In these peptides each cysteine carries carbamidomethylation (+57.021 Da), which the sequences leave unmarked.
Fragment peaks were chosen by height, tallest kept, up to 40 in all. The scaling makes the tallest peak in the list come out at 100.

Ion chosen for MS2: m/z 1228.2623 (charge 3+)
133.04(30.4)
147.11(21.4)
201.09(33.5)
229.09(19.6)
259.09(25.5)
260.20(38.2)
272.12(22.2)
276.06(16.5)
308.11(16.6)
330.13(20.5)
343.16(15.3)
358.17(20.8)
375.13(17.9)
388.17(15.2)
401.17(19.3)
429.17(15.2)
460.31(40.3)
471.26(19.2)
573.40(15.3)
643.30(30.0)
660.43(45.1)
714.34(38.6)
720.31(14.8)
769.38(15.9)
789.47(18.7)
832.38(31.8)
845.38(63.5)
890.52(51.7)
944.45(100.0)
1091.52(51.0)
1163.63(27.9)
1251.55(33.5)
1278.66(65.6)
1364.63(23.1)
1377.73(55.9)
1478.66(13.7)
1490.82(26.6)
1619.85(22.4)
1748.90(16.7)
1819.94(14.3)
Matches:
#1 KNDIGDAMVFCLNNAEAAEEIVDCITESLSILK (prob. 99%)
PTMs: only the fixed ones
Formula: C156H256N40O56S3
Calculated mass: 3681.7576 Da
Explained intensity: 97%
From protein: U2 snRNP-associated SURP motif-containing protein (U2SURP, O15042)
Residues: 553-585
Precursor neutral mass: 3681.765 Da
Order not fixed by the main ion series: K1-D3, G5-D6, N14-A15, E16-A17, C24-I25, S30-I31
Peak annotations: 944.45: b9, 1278.66: y11, 845.38: b8, 1377.73: y12, 890.52: y8, 1091.52: b10, 660.43: y6, 460.31: y4, 714.34: b7, 260.20: y2, 1251.55: b11, 201.09: int. AE, 832.38: b15++, 133.04: immonium C(cam), 643.30: b6, 1163.63: y10, 1490.82: y13, 259.09: int. EE, 1364.63: b12, 1619.85: y14, 272.12: int. AEA, 147.11: y1, 358.17: b3, 330.13: int. AEE, 229.09: int. NN, 401.17: int. DIGD, 471.26: b4, 789.47: y7, 375.13: int. VDC, 1748.90: y15, 308.11: int. FC, 276.06: int. DC, 343.16: int. NDI, 573.40: y5, 388.17: int. CLN, 429.17: int. NNAE, 1819.94: y16, 1478.66: b13

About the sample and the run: This one is from Homo sapiens. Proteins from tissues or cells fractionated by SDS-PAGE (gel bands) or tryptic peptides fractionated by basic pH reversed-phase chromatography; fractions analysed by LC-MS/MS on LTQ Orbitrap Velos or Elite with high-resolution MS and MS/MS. Experimental condition: clinical group: histologically normal; time: fetal; material: gut; extract: SDS-PAGE gel protein fractionation; method: gel fractionation, LTQ Orbitrap Velos; fraction: 05. Proteolytic enzyme: trypsin. The spectra were recorded with HCD fragmentation.